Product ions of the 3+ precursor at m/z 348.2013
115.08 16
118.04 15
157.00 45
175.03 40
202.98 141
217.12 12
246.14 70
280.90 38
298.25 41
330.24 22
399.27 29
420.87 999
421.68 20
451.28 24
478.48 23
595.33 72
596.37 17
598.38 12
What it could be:
* SDPLRLDVK, 90%
Elemental formula: C45H79N13O15
Calculated monoisotopic mass: 1041.5819 Da
Precursor error: +0.2 ppm
Matched intensity: 82%
Backbone bonds with an ion: 3 of 8
Observed mass: 1041.582 Da
Peak annotations: y(2) +VK at 246.14; y(7)++ at 420.87; y(7)+++ at 280.90; y(8)++ +D at 478.48; b(2) +SD at 202.98; b(7)++ at 399.27; a(2) at 175.03

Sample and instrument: Proteolysis was carried out with trypsin. Instrument: LTQ Orbitrap Velos; fragmentation: CID. Fragment masses are of low resolution, good to about 0.5 m/z.